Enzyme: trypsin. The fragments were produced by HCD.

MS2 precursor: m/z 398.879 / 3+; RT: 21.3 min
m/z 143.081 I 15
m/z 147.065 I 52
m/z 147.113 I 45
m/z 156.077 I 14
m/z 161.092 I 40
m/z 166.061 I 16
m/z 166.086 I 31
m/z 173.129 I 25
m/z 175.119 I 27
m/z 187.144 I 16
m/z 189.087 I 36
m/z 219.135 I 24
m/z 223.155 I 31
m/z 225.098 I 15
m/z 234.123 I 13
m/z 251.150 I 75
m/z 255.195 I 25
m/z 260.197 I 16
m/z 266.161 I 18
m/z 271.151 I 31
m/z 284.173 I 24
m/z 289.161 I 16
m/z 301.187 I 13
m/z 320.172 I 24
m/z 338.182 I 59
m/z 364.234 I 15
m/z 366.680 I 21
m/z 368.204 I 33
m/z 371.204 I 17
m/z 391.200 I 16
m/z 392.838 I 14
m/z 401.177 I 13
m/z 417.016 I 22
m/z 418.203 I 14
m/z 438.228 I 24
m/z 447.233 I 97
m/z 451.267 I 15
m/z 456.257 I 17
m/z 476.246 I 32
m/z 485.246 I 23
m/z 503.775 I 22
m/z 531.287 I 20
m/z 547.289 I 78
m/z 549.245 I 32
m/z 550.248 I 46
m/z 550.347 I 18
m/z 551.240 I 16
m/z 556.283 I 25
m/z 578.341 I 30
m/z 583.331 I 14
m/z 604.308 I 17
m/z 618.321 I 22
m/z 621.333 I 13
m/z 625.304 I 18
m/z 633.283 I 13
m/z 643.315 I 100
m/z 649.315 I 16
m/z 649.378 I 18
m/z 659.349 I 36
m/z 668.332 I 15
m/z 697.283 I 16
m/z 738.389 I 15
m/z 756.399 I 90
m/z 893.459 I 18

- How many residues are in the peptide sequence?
  The peptide is 11 residues long.

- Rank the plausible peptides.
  {"TSLHLSANSHK": "99%"}

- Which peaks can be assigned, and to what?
  147.11: y1 | 161.09: a2 | 189.09: b2 | 223.16: internal-LH-CO | 225.10: internal-SH | 234.12: y4-H2O++ | 251.15: internal-LH | 266.16: y2-H2O | 284.17: y2 | 320.17: internal-SLH-H2O | 338.18: internal-SLH | 364.23: internal-LHL | 371.20: y3 | 438.23: y8-H2O++ | 447.23: y8++ | 451.27: internal-SLHL | 485.25: y4 | 503.78: y9++ | 547.29: y10++ | 556.28: y5 | 621.33: b6-H2O | 625.30: y6-H2O | 643.32: y6 | 738.39: y7-H2O | 756.40: y7 | 893.46: y8